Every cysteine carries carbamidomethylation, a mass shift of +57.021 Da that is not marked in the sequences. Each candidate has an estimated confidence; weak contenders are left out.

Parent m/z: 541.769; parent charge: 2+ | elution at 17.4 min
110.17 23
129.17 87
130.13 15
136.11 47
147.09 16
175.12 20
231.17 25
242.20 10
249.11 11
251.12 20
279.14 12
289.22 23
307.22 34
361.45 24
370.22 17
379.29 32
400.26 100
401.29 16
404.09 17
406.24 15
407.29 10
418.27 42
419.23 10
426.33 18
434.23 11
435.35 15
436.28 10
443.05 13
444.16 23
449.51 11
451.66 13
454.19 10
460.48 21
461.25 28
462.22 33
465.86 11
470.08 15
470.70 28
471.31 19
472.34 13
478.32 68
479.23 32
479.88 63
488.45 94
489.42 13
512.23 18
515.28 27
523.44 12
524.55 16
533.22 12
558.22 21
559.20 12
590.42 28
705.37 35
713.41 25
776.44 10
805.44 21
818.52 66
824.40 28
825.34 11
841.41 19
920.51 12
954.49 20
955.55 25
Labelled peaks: 147.09 is y1 +K; 307.22 is y2 +C; 713.41 is y6; 841.41 is y7 +Q; 954.49 is y8 +L; 242.20 is b2 +KL; 370.22 is b3 +Q; 776.44 is b7; 129.17 is y1-H2O; 289.22 is y2-H2O; 136.11 is immonium Y
Proposed sequence: KLQGGYECK (confidence 99%)
Modified residues: only the fixed ones | Intensity explained: 19% | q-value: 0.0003 | Protein match: Zinc fingers and homeoboxes protein 2 (Zhx2, Q8C0C0) | Species: Mus musculus | Residues whose order the peaks leave open: G4-E7

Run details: The sample is from Mus musculus. The study asks how the C-terminal domain of the transcriptional coactivator PGC-1α binds RNA and assembles protein complexes in muscle cells. Recombinant His-tagged PGC-1α CTD was used to pull down interacting proteins from C2C12 myotube nuclear extracts, with or without RNase treatment, against no-bait controls; TMT proteomics was also performed. The peptides come from proteins digested with trypsin. Low-resolution MS/MS; allow 0.5 m/z on fragment masses.